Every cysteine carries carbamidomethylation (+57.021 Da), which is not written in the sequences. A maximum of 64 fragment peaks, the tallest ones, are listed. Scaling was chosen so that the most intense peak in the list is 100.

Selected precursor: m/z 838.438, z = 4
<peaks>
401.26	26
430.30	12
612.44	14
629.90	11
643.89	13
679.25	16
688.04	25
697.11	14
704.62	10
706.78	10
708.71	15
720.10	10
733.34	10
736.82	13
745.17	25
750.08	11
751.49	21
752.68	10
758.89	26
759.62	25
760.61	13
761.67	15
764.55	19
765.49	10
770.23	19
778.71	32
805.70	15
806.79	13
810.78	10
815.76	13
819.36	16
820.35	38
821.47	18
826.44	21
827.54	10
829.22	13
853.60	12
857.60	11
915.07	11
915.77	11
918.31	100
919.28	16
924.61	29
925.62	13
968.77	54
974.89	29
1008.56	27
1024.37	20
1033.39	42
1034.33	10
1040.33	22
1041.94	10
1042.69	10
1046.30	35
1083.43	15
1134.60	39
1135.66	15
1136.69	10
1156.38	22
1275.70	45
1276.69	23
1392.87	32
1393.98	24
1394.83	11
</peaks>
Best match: SKITPNTKAVFVETPTNPLMQEADIEHIAR
Posterior probability: 0.90
Monoisotopic mass: 3349.7340 Da
Observed mass: 3349.723 Da
Residues the ladder does not order: S1-K2, I3-T4, P5-V10, F11-V12, P15-N17, P18-R30
Fragment ions:
430.30  b4
643.89  b12^2
708.71  b13^2
758.89  b14^2
853.60  y7 or b8-NH3
915.07  b17^2
918.31  y16^2
924.61  y8 or b9-NH3
968.77  y17^2
1033.39  y18^2
1046.30  y28^3
1156.38  y20^2

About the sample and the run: The sample originates from Bacillus subtilis subsp. subtilis str. 168. Experimental condition: strain: 168 trp+; material: cells (intracellular proteins); extract: Arg-C digest; method: LTQ Orbitrap Elite, CID. Fragmentation type: CID. Fragment masses are of low resolution, good to about 0.5 m/z.